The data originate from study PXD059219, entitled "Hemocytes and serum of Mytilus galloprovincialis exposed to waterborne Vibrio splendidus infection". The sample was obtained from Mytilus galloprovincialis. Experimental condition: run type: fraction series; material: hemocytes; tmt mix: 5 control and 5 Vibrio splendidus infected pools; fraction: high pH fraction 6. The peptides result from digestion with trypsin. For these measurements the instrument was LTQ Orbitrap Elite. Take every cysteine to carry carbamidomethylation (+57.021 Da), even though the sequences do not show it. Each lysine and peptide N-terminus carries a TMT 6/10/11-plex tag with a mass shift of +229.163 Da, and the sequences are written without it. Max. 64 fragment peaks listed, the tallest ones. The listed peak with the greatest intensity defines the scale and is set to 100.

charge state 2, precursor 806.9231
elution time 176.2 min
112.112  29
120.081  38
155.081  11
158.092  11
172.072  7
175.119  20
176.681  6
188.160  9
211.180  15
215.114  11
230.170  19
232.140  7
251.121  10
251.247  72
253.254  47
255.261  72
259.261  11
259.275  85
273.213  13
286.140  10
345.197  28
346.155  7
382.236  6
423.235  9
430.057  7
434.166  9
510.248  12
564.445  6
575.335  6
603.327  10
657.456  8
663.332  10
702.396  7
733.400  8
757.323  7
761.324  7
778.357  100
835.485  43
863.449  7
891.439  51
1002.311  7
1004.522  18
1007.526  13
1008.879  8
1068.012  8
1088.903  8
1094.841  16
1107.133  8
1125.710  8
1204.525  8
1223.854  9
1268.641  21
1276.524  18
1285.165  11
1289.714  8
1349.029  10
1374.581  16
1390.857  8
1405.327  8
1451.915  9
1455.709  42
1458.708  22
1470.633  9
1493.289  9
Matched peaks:
- y1 +R, 175.119
- y2 +G, 232.140
- y4 +FM, 510.248
- y7 +LLV, 835.485
- y9 +GD, 1007.526
- y11 +FN, 1268.641
- b1 +D, 345.197
- b4 +FNG, 663.332
- b5 +D, 778.357
- b6 +L, 891.439
- b7 +L, 1004.522
- y1-NH3, 158.092
- y2-NH3, 215.114
- y3-NH3, 346.155
- b5-NH3, 761.324
- a6, 863.449
- internal GDL, 286.140
- internal FNGD, 434.166
- Imm-F, 120.081
- tag ion, 230.170
Peptide candidates:
  DFNGDLLVFMGR (99%)
Modifications: only the fixed ones
Chemical formula: C70[13C]4H114N17[15N]O20S
Calculated monoisotopic mass: 1611.8282 Da
Precursor error: +2.1 ppm
Matched intensity: 38%
Species: Mytilus galloprovincialis
Observed mass: 1611.832 Da
Stretches of unproven order: F2-N3, F9-M10